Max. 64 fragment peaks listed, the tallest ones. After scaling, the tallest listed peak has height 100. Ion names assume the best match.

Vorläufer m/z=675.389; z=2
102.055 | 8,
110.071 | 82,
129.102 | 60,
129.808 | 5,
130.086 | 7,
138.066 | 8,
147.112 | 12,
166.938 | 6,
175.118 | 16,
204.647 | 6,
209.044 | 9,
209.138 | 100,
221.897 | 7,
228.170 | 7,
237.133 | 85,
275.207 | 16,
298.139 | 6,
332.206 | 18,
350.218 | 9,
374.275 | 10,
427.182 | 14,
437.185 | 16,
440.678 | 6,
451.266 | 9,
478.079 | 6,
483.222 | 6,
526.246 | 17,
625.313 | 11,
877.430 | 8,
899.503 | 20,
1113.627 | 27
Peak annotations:
| m/z | ion |
|---|---|
| 209.138 | a2 |
| 237.133 | b2 |
| 110.071 | imm. H |
| 129.102 | y1-H2O |
| 1113.627 | y10 |
| 899.503 | y8 |
| 332.206 | b3-H2O |
| 526.246 | internal-PAEEV |
| 275.207 | y2 |
| 427.182 | internal-PAEE |
| 147.112 | y1 |
| 625.313 | internal-PAEEVV |
| 374.275 | y3 |
| 350.218 | b3 |
| 451.266 | b4 |
| 877.430 | b8 |
| 102.055 | imm. E |
| 228.170 | internal-VK |
| 130.086 | y1-NH3 |
| 298.139 | internal-PAE |
Candidate: HVLTPAEEVVKK
Posterior probability: 99%
PTMs: none
Chemical formula: C61H104N16O18
Calculated monoisotopic mass: 1348.7715 Da
Intensity explained: 85%
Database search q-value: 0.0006
Protein: DUF465 domain-containing protein (NITMOv2_1470, A0A0K2GBD3)
Protein positions: 39-50
Order not shown by the fragments: H1-V2, P5-E8

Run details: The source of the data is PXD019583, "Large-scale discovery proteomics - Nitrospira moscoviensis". The sample was prepared from Nitrospira moscoviensis. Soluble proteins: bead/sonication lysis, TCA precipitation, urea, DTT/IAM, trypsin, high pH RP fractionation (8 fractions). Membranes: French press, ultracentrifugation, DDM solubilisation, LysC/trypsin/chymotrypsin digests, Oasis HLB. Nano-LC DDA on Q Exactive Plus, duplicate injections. Recorded for this sample: run type: fraction series; strain: M-1; genome: NZ_CP011801.1; material: cells; medium: NOB mineral salts medium with nitrite; setting: membrane bioreactor, steady state; extract: soluble protein fraction, high pH reversed-phase fractionated; fraction: high pH fraction 3. Enzyme: trypsin.